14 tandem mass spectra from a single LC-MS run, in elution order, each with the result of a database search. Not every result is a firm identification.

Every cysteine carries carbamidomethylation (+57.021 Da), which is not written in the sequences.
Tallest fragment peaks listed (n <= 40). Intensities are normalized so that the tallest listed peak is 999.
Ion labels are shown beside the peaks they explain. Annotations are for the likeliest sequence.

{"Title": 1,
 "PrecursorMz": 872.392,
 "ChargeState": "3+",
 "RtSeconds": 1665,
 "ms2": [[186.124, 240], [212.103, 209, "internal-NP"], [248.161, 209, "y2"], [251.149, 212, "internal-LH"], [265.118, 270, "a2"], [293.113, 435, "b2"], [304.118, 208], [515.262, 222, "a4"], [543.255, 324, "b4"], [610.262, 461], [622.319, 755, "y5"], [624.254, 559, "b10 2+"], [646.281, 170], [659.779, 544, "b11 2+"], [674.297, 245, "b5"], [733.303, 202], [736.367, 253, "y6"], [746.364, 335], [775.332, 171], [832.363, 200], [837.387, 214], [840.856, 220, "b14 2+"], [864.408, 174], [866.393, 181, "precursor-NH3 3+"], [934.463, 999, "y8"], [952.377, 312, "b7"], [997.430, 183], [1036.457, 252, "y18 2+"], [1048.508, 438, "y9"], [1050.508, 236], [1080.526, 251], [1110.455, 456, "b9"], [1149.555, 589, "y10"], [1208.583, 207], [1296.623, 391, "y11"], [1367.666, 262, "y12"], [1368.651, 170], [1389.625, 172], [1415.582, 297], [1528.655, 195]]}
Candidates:
* YELHMYDTGHAFTNPTNPNYTK isolated at M+1 (confidence 99%)
Modified residues: none
Calculated mass: 2613.1594 Da

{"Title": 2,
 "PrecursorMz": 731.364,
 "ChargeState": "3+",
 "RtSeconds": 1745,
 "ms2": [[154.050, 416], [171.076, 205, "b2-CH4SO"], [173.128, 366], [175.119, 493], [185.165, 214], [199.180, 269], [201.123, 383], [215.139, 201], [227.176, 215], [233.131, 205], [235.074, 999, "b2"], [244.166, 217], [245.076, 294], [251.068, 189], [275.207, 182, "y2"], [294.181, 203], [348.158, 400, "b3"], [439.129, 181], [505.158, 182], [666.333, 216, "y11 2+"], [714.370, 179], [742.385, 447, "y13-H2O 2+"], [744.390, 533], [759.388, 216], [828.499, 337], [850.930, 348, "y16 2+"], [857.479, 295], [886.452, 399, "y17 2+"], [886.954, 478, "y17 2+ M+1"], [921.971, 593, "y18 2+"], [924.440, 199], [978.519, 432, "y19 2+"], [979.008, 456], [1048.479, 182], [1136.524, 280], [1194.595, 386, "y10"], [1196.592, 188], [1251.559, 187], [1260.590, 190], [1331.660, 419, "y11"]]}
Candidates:
* SM[Oxidation]IAAGAAAVHFEDQLASEKK isolated at M+2 (confidence 90%)
Modified residues: oxidation on M2
Calculated mass: 2189.0787 Da

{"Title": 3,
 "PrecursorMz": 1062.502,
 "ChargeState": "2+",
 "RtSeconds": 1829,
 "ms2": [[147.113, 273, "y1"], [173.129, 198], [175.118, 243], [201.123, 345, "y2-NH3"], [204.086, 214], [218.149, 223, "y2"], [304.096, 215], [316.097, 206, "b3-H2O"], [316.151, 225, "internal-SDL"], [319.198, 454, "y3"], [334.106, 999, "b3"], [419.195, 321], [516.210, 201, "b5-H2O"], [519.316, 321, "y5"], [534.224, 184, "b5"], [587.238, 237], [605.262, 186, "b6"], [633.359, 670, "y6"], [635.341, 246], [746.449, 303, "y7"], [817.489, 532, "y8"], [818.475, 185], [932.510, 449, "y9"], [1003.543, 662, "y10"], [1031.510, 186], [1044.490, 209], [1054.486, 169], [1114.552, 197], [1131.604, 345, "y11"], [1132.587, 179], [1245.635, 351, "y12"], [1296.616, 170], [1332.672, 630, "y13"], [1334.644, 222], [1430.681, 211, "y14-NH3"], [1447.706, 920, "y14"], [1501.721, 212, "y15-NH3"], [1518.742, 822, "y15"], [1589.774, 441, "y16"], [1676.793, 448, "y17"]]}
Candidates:
* MSDLSAADSNQADALNSLTAK isolated at M+1 (confidence 99%)
Modified residues: none
Calculated mass: 2121.9848 Da

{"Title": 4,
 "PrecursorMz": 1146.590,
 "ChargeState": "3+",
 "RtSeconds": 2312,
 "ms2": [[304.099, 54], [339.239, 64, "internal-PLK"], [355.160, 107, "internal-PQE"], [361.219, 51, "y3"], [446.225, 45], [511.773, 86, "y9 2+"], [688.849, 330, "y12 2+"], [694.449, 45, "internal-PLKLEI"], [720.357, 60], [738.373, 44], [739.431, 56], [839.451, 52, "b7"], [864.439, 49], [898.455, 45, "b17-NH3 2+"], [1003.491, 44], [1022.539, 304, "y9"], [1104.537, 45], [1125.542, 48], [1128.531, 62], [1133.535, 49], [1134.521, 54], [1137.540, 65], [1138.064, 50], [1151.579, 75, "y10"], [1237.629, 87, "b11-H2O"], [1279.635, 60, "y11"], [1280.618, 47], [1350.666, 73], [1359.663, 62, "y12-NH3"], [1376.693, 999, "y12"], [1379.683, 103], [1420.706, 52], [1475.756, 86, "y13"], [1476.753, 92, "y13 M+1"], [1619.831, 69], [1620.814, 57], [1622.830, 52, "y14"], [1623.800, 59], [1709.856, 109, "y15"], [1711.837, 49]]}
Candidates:
* EEPLKLEITSDNSLGVSFVPQEPGEHQISVR isolated at M+3 (confidence 85%)
Modified residues: none
Calculated mass: 3433.7365 Da

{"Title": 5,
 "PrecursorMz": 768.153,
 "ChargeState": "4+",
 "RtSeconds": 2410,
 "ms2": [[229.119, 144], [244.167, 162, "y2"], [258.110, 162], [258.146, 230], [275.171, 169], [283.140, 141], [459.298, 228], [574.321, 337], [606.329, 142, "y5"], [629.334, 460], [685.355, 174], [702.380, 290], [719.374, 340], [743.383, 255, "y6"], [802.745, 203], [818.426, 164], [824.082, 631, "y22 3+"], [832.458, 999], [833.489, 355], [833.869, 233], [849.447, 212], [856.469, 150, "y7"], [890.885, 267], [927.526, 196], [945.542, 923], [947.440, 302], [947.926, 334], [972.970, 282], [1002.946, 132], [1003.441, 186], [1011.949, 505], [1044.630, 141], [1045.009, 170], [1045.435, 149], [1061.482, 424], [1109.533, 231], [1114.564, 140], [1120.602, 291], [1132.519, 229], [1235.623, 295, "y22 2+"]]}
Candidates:
* LAVNSIPGIEEVNM[Oxidation]IKDDGTVIHFTNPK isolated at M+2 (confidence 30%)
* LAVNSIP[Oxidation]GIEEVNMIKDDGTVIHFTNPK isolated at M+2 (confidence 25%)

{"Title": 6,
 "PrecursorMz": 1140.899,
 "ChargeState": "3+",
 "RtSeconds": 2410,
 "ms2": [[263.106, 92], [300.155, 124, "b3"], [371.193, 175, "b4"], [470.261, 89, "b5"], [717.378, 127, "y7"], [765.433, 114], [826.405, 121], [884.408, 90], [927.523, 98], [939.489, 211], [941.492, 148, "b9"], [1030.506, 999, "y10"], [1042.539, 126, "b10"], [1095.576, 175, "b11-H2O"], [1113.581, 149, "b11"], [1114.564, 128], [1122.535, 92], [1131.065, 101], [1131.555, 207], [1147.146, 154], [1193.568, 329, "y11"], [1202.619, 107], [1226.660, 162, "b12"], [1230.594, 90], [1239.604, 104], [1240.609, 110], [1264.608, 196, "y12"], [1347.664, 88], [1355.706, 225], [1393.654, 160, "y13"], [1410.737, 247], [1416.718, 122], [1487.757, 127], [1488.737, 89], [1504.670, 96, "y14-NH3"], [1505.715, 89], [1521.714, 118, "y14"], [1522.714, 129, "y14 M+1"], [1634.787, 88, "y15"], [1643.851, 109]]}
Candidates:
* DLAAVEDKVTALGSESAQLQEAYPESADEIAAK isolated at M+1 (confidence 90%)
Modified residues: none
Calculated mass: 3418.6628 Da

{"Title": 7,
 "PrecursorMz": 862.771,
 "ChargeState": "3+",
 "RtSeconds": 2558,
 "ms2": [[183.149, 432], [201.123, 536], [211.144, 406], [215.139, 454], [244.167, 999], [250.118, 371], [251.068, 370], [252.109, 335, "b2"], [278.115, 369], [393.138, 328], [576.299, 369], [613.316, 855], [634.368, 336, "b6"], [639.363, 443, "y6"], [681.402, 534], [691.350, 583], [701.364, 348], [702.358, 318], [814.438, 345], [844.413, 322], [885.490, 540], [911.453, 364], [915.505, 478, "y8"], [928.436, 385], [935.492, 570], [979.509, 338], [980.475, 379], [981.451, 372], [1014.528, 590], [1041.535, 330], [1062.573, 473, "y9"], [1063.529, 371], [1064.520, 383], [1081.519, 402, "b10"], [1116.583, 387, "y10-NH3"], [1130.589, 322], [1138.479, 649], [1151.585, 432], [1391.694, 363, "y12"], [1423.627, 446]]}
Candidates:
* NHGIVICGETIEEAFYLAHNAVK isolated at M+1 (confidence 90%)
Modified residues: only the fixed ones
Calculated mass: 2584.2744 Da

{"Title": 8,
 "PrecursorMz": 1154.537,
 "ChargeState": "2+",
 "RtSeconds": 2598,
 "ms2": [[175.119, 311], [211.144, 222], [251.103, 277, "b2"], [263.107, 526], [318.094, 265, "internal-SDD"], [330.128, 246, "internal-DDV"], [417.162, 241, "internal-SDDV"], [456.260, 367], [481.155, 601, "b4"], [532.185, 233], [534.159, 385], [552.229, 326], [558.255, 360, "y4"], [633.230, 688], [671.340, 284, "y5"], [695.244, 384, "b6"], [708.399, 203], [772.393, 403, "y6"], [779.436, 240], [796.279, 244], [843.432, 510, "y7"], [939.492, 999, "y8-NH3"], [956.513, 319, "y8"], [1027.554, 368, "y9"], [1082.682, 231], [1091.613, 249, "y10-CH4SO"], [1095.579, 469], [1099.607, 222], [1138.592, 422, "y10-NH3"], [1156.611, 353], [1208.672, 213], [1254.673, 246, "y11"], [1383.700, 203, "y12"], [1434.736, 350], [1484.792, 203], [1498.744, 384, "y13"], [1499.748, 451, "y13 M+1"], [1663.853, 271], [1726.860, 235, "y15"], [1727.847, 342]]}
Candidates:
* YSDDVDIDEVQALATLM[Oxidation]TYK isolated at M+2 (confidence 99%)
Modified residues: oxidation on M17
Calculated mass: 2305.0672 Da

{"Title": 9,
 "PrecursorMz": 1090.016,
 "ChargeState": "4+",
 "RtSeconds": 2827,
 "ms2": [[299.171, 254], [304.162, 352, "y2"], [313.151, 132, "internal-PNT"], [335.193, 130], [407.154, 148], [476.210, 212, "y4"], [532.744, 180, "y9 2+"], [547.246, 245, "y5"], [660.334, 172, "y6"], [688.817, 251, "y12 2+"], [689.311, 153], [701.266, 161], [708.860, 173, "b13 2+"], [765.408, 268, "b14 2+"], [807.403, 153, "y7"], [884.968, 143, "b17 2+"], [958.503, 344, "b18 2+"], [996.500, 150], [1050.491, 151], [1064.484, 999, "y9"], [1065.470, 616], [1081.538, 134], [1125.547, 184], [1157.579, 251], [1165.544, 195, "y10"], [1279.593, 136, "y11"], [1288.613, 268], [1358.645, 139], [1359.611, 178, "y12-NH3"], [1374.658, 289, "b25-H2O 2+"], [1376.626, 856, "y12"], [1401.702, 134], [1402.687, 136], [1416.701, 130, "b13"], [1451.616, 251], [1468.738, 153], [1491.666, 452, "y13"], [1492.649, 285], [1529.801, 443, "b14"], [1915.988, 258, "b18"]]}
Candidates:
* IMKPPHGCPLGDLLPAAFPETFCESVDPNTPCFLAGDER isolated at M+1 (confidence 90%)
Modified residues: only the fixed ones
Calculated mass: 4355.0160 Da

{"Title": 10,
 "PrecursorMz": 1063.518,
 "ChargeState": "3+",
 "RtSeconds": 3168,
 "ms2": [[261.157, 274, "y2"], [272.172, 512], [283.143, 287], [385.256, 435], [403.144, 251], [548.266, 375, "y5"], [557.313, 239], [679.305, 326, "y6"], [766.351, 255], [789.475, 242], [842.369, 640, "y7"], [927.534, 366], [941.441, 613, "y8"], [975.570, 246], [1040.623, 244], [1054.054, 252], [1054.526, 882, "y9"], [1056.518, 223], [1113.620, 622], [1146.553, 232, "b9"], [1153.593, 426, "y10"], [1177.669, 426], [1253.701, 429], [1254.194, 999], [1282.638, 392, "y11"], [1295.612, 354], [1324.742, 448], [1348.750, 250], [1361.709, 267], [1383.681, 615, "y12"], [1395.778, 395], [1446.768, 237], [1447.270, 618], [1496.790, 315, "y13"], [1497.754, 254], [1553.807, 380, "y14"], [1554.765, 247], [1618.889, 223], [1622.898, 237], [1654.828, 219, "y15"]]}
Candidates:
* NKQEIQEEFSQATTGLTEVIVYMSAENK isolated at M+1 (confidence 80%)
* NKQEIQEEFSQ[Deamidated]ATTGLTEVIVYMSAENK (confidence 5%)

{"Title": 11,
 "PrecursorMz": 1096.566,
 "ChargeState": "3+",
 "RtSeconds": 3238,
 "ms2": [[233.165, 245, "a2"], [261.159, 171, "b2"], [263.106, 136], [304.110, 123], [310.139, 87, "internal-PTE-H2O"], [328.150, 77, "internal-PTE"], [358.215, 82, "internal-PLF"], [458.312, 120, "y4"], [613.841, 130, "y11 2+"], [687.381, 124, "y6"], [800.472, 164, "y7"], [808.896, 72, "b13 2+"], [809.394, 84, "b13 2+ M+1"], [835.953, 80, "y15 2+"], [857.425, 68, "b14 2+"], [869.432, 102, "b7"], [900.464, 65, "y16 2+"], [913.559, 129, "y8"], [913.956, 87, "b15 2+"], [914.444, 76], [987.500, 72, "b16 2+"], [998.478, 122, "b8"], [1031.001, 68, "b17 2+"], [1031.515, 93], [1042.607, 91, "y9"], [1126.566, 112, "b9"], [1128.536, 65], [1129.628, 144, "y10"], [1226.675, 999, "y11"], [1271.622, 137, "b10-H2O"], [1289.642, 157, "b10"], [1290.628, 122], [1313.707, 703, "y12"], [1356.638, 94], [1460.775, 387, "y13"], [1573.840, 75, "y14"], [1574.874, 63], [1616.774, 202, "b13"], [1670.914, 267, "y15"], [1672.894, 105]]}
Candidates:
* FIIDGWHEKYPTEPLFSPSEILNDLVAR isolated at M+1 (confidence 99%)
Modified residues: none
Calculated mass: 3285.6710 Da

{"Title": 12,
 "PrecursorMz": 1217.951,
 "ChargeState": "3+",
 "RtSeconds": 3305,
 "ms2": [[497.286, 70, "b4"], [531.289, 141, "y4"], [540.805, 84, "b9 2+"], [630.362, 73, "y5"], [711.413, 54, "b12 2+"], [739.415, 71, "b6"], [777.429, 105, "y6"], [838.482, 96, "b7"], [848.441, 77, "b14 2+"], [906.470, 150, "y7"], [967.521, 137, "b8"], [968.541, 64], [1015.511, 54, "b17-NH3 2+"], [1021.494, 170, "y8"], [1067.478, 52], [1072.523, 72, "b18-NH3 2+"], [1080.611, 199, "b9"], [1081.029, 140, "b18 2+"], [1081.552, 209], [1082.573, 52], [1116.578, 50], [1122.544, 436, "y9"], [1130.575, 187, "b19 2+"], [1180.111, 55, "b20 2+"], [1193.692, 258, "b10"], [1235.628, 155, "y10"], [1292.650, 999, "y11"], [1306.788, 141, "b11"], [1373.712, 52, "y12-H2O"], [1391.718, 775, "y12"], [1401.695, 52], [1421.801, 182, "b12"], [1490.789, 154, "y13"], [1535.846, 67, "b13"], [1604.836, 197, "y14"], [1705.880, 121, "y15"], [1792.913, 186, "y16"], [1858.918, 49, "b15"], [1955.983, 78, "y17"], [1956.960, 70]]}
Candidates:
* RKPDEIVELILDNCYSTNVVGLTDEFVNLER isolated at M+1 (confidence 99%)
Modified residues: only the fixed ones
Calculated mass: 3649.8298 Da

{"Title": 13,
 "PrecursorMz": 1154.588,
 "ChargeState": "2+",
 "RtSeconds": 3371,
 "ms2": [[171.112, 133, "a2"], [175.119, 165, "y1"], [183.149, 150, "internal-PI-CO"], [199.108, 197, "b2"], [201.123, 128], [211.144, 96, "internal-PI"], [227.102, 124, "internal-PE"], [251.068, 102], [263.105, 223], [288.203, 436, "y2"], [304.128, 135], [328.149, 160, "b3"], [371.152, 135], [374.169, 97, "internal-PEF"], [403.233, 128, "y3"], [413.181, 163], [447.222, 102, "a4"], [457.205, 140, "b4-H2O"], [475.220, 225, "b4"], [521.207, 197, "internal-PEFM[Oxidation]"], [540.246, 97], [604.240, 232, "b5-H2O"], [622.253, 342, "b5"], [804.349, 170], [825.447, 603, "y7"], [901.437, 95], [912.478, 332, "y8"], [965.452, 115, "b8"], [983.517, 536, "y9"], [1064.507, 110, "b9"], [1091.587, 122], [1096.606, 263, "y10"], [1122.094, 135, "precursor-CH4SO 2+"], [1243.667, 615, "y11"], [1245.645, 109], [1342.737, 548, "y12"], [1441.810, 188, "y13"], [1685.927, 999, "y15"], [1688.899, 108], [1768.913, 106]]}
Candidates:
* TPEFM[Oxidation]PFVVFIASPPIDDLR isolated at M+1 (confidence 99%)
Modified residues: oxidation on M5
Calculated mass: 2306.1657 Da

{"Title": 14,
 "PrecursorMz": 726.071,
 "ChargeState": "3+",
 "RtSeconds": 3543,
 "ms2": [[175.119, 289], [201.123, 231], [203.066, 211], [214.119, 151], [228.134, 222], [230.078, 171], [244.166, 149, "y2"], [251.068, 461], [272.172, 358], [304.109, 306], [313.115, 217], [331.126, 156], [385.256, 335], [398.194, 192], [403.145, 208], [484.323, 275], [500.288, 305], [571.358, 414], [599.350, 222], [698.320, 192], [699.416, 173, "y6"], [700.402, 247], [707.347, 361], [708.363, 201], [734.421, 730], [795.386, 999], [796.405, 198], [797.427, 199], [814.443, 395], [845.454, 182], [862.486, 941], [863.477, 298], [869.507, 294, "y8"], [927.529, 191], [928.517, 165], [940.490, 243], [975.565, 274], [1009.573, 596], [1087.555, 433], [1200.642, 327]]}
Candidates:
* YGINLIVADAYLGLLEVNPK isolated at M+1 (confidence 20%)
* YGIN[Deamidated]LIVADAYLGLLEVNPK (confidence 15%)

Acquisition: In terms of species, the sample is from Pocillopora acuta. The study asks which coral proteins change at the onset of metamorphosis, from swimming planula to the metamorphosis-committed settler (stage 4). Pools of larvae from distinct brooding Pocillopora acuta parent colonies were sampled at both stages to consider maternal carry-over effects. Experimental condition: material: whole larvae (pool of 10); time: stage 4 settler. Peptides were produced with trypsin as the protease. Peptides were fragmented with HCD and the spectra were recorded on Q Exactive HF.